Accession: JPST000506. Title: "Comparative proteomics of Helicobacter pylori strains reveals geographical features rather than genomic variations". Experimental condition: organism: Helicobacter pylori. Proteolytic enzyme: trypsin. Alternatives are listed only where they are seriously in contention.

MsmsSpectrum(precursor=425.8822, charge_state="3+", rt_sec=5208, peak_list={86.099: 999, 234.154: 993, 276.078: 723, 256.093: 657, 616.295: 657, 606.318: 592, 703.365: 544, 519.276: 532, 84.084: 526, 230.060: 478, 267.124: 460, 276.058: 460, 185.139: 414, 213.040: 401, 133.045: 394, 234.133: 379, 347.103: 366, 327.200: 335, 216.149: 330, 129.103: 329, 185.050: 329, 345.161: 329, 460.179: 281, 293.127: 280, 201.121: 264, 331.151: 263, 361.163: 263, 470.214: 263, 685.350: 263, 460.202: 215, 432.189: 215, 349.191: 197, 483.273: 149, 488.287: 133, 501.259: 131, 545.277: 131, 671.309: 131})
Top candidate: IAC[Carbamidomethyl]DIPSGIDSK
Probability correct: 90%
Runners-up: none
Calculated mass: 1274.6177 Da | Share of listed intensity explained: 33% | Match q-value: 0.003 | Protein: Bifunctional NAD(P)H-hydrate repair enzyme Nnr (nnr, P56176) | Location: 148-159 | Protein's organism: Helicobacter pylori | Measured neutral mass: 1274.625 Da | Order not shown by the fragments: I1-C3, G8-K12
Assigned peaks: y5 519.276; y6 606.318; y7 703.365; b3 345.161; b4 460.179; y1-H2O 129.103; y5-H2O 501.259; y7-H2O 685.350; int. AC[Carbamidomethyl]D 347.103; imm(L/I) 86.099; imm(C(cam)) 133.045